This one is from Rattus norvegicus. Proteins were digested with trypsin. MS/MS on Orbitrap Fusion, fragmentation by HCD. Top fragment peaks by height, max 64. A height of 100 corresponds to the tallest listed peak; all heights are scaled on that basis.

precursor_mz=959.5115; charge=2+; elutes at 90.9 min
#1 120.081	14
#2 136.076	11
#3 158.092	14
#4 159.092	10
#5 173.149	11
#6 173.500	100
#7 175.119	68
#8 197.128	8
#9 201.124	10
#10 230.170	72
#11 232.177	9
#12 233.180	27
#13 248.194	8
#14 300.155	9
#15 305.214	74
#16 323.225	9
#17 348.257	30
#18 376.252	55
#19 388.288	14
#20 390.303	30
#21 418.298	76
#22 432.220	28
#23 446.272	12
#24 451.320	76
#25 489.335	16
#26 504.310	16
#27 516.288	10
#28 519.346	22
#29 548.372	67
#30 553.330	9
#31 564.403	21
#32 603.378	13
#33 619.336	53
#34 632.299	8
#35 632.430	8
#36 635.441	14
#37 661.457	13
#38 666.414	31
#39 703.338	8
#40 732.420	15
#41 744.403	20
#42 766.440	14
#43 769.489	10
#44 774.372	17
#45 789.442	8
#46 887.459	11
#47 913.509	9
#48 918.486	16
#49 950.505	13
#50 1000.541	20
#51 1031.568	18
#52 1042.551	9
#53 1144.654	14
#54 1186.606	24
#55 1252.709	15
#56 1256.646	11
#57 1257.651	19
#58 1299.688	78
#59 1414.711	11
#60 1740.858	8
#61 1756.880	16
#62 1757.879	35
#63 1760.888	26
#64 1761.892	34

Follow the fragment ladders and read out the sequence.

With a charge of 2+, the precursor at m/z 959.5115 amounts to 1917.008 Da as a neutral molecule.

Reading the y ions from the C-terminus, with water plus a proton (19.018) as the start:
y1 175.119: +156.101 = R
y3 432.220: +257.101 = a gap consistent with A + W, or C(+57.02) + P, or E + Q
y5 632.299: +200.079 = a gap consistent with A + E
y6 703.338: +71.039 = A
y7 774.372: +71.034 = A
y8 887.459: +113.087 = L/I
y9 1000.541: +113.082 = L/I
y(n) 1186.606: +186.065 = a gap consistent with W, or A + D, or E + G
y(n) 1299.688: +113.082 = L/I
y(n) 1414.711: +115.023 = D
What is left from the last y ion to MH+: 503.30 = a gap consistent with A + Q, after taking off the terminal +304.21

b series, N-terminal end first, starting from the mass of a proton (1.007):
b1 376.252: +375.245 = A with the terminal +304.21
b2 504.310: +128.058 = Q
b3 619.336: +115.026 = D
b4 732.420: +113.084 = L/I
b5 789.442: +57.022 = G
b6 918.486: +129.044 = E
b7 1031.568: +113.082 = L/I
b8 1144.654: +113.086 = L/I

These steps get as far as (tmtpro)-AQDLGELLAA<200.079><257.101>R, leaving the gaps open. I and L are not distinguished.

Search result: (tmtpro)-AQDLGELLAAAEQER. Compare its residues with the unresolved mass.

AE accounts for the 200.079 gap (calc. 200.080).
QE accounts for the 257.101 gap (calc. 257.101).
Peptide mass: 1917.013 Da (calculated).

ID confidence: 0.99
Annotation:
- 158.092: y1-17
- 175.119: y1
- 300.155: LGE internal
- 305.214: tag ion
- 348.257: a1
- 376.252: b1
- 432.220: y3
- 504.310: b2
- 619.336: b3
- 632.299: y5
- 703.338: y6
- 732.420: b4
- 774.372: y7
- 789.442: b5
- 887.459: y8
- 918.486: b6
- 950.505: precursor-18^2+
- 1000.541: y9
- 1031.568: b7
- 1144.654: b8
- 1186.606: y11
- 1299.688: y12
- 1414.711: y13